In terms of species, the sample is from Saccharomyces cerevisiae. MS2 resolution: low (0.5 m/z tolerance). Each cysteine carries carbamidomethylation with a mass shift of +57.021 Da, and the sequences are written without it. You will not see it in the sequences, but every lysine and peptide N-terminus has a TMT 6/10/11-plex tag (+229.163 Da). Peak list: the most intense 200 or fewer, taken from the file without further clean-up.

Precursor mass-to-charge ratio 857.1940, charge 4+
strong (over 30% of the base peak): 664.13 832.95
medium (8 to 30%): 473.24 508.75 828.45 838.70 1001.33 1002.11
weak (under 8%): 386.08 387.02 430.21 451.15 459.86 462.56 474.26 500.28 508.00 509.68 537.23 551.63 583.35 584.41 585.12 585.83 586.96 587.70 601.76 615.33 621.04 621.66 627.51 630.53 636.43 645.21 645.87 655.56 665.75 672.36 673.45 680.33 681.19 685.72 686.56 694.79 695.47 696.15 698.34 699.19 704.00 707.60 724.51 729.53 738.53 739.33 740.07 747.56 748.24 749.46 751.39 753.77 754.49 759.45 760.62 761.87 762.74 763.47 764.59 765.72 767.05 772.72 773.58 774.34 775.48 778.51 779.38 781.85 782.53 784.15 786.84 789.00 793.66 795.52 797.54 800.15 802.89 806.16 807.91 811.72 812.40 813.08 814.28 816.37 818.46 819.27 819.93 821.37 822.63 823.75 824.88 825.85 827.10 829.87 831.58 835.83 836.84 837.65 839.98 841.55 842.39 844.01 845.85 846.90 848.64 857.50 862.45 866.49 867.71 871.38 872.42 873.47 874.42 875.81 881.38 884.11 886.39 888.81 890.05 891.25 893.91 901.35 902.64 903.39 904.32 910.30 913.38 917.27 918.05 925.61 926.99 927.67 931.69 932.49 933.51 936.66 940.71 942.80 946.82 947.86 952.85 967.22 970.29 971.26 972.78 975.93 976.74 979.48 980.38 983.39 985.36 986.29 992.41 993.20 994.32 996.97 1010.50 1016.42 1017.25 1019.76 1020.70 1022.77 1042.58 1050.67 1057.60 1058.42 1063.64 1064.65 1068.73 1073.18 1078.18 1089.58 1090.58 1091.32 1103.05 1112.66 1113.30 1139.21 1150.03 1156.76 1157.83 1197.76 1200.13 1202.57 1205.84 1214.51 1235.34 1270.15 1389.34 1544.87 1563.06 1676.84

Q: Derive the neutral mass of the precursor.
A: Subtract 1.00728 from the m/z and multiply the result by 4: 3424.747 Da.

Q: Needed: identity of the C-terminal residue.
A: K, that is, lysine.

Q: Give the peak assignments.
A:
473.24	y2
759.45	y5
664.13	y8^2
1019.76	y14^2
1205.84	y18^2
508.75	b7^2
601.76	b9^2
694.79	b11^2
738.53	b12^2
781.85	b13^2
838.70	b14^2
902.64	b15^2
827.10	y11-H3PO4^2
1156.76	y18-H3PO4^2
1001.33	b17-H3PO4^2
832.95	parent-H3PO4^4
474.26	y2 13C
760.62	y5 13C

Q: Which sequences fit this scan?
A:
- RANSNEDGESVSSIQES[+79.9663]PKISAQPK [confident, 98%]

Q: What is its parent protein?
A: EH domain-containing and endocytosis protein 1 (EDE1, P34216), residues 1084 to 1108.